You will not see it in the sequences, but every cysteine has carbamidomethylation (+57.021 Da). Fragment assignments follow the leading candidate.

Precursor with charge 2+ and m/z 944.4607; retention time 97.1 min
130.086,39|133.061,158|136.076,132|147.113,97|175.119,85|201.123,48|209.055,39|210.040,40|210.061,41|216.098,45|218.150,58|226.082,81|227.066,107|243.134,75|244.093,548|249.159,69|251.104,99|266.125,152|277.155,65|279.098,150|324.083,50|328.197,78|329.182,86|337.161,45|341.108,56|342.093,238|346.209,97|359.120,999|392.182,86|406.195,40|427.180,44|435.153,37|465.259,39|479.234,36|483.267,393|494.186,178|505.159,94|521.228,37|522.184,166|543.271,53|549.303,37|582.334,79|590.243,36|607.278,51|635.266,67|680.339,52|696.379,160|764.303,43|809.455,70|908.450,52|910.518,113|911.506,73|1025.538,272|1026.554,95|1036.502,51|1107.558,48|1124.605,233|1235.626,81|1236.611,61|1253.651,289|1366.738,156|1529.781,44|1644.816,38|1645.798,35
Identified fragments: 130.086 -> y(1)-NH3, 136.076 -> imm. Y, 147.113 -> y(1), 201.123 -> y(2)-NH3, 216.098 -> a(2), 218.150 -> y(2), 226.082 -> b(2)-H2O, 227.066 -> b(2)-NH3, 243.134 -> int LE, 244.093 -> b(2), 249.159 -> int YL-CO, 251.104 -> int DY-CO, 266.125 -> int HQ, 277.155 -> int YL, 279.098 -> int DY, 328.197 -> y(3)-H2O, 329.182 -> y(3)-NH3, 337.161 -> int HQA, 341.108 -> b(3)-H2O, 342.093 -> b(3)-NH3, 346.209 -> y(3), 359.120 -> b(3), 392.182 -> int DYL, 406.195 -> int YLE, 465.259 -> y(4)-H2O, 479.234 -> int NVHQ, 483.267 -> y(4), 494.186 -> a(4), 505.159 -> b(4)-NH3, 521.228 -> int DYLE, 522.184 -> b(4), 582.334 -> y(5), 635.266 -> b(5), 696.379 -> y(6), 764.303 -> b(6), 809.455 -> y(7), 910.518 -> y(8), 1025.538 -> y(9), 1124.605 -> y(10), 1235.626 -> y(11)-H2O, 1236.611 -> y(11)-NH3, 1253.651 -> y(11), 1366.738 -> y(12), 1529.781 -> y(13), 1644.816 -> y(14)
Candidate sequences:
1. DQDYLEVDTLNVHQAK: confident, 99%
Error: +3.1 ppm
Bond coverage: 14 of 15

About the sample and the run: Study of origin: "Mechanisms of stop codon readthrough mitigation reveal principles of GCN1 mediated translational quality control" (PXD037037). Species listed for the study: Caenorhabditis elegans and Homo sapiens. Peptides were produced with trypsin as the protease. Spectra were recorded on Q Exactive HF using HCD fragmentation.